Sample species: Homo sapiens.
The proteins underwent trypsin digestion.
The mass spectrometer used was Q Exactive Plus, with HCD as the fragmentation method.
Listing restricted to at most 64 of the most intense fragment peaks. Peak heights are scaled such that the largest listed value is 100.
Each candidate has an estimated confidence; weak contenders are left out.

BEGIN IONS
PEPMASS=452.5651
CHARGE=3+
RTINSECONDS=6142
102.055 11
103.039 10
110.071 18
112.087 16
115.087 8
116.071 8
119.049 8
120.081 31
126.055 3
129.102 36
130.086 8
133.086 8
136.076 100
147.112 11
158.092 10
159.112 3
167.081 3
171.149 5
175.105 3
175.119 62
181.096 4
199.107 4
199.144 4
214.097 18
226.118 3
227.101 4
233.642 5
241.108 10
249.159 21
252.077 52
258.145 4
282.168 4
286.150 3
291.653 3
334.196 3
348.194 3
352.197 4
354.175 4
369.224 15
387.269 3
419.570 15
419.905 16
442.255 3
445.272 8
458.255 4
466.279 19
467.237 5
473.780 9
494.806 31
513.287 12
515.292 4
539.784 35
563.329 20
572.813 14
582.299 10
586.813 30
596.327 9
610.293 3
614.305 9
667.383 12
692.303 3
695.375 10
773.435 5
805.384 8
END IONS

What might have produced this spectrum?
LS(ph)EGRGLPPPPR, secure

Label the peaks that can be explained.
102.055 -> E immonium, 112.087 -> R-NH3 immonium, 158.092 -> y1-NH3, 175.119 -> y1, 233.642 -> y4^2+, 282.168 -> y5^2+, 291.653 -> b6-H3PO4^2+, 348.194 -> b7-H3PO4^2+, 352.197 -> y3-NH3, 369.224 -> y3, 419.905 -> precursor-H3PO4^3+, 445.272 -> y8^2+, 466.279 -> y4, 473.780 -> y9^2+, 563.329 -> y5, 572.813 -> y11-H3PO4^2+, 582.299 -> b6-H3PO4

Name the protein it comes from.
Scaffold attachment factor B2 (SAFB2, Q14151), residues 831 to 842.

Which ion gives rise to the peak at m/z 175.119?
m/z: 175.119 | Ion: y1 | Description: the last residue (R), charge 1+

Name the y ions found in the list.
y1, y3, y4, y5, y8 and y9.

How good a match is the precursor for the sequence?
Theoretical m/z = 452.5659, thus error = -1.8 ppm.